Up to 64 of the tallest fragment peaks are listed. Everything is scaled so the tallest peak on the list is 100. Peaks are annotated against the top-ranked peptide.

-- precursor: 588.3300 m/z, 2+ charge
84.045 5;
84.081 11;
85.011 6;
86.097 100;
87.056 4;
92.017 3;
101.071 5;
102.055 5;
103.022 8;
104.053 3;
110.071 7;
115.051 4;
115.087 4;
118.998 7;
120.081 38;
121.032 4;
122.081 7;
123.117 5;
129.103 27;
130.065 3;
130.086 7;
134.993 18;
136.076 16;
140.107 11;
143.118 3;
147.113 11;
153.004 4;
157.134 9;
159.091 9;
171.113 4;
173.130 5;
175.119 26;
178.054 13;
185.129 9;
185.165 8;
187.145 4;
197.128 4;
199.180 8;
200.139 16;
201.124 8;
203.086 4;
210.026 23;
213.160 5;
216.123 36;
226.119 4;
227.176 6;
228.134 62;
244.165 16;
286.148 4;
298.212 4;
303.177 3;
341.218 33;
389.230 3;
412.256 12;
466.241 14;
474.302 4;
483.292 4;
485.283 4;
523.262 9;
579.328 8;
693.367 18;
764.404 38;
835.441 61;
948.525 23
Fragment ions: 175.119 (y1 +R); 303.177 (y2 +Q); 466.241 (y3 +Y); 579.328 (y4 +I); 693.367 (y5 +N); 764.404 (y6 +A); 835.441 (y7 +A); 948.525 (y8 +L); 115.051 (b1 +(+43.01)-A); 228.134 (b2 +I); 341.218 (b3 +L); 412.256 (b4 +A); 483.292 (b5 +A); 286.148 (y2-17); 87.056 (a1); 200.139 (a2); 157.134 (internal LA-28); 185.129 (internal LA); 199.180 (internal IL-28); 227.176 (internal IL); 298.212 (internal ILA); 84.045 (imm Q-17); 86.097 (imm L/I); 101.071 (imm Q); 136.076 (imm Y)
Candidates, best first:
- (+43.01)-AILAANIYQR: fairly confident, 85%
- none of these: doubtful, 15%
Molecular formula: C52H86N16O15 | Explained intensity: 58% | Backbone bonds with an ion: 9 of 9 | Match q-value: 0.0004 | Organism: Saccharomyces cerevisiae | Measured neutral mass: 1174.645 Da | Order not fixed by the main ion series: none

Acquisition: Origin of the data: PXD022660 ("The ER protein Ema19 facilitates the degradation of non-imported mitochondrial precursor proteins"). Species listed for the study: Chlamydomonas reinhardtii and Saccharomyces cerevisiae. The study asks how the ER membrane protein Ema19 affects the fate of mitochondrial precursor proteins that fail to be imported in yeast. Conditions of this sample: material: cell lysate; medium: full medium with 2% glucose; extract: GFP-Trap co-immunoprecipitation, on-bead tryptic digest. The protein sample was treated with trypsin for digestion. Data acquired on Q Exactive HF. Peaks come from MaxQuant's processed lists, in which most multiply charged fragments are given as 1+.